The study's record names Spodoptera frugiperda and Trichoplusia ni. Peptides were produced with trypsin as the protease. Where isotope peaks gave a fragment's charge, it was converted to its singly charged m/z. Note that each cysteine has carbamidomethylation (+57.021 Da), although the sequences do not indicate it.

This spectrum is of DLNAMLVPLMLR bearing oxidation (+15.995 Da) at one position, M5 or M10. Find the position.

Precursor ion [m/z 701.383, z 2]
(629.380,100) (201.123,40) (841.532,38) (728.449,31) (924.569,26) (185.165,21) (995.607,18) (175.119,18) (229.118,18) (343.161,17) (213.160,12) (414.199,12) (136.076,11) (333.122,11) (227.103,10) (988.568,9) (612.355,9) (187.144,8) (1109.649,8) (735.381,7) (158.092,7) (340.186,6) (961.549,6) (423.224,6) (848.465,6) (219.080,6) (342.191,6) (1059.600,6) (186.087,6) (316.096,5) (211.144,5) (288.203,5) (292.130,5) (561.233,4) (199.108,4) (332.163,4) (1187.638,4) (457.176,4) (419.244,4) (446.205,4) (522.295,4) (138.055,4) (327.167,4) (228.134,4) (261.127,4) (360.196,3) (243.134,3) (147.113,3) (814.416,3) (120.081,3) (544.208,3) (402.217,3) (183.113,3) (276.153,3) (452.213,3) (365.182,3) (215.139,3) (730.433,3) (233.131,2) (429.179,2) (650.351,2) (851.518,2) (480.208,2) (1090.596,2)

The peptide is DLNAM[+15.9949]LVPLMLR; the site is M5. The observation of y5 at 629.380, y6 at 728.449 and y7 at 841.532 is consistent with M5 and inconsistent with M10.

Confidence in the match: 99%
Matched peaks:
m/z 175.12: y1
m/z 288.20: y2
m/z 419.24: y3
m/z 629.38: y5
m/z 728.45: y6
m/z 841.53: y7
m/z 988.57: y8
m/z 1059.60: y9
m/z 229.12: b2
m/z 343.16: b3
m/z 414.20: b4
m/z 561.23: b5
m/z 158.09: y1-NH3
m/z 402.22: y3-NH3
m/z 612.36: y5-NH3
m/z 924.57: y8-CH4SO
m/z 995.61: y9-CH4SO
m/z 1109.65: y10-CH4SO
m/z 544.21: b5-NH3
m/z 201.12: a2
m/z 185.17: int LV-CO
m/z 186.09: int NA
m/z 211.14: int PL
m/z 213.16: int LV
m/z 219.08: int AM[+15.9949]
m/z 228.13: int LN
m/z 233.13: int M[+15.9949]L-CO
m/z 261.13: int M[+15.9949]L
m/z 332.16: int AM[+15.9949]L
m/z 333.12: int NAM[+15.9949]
m/z 360.20: int M[+15.9949]LV
m/z 446.21: int LNAM[+15.9949]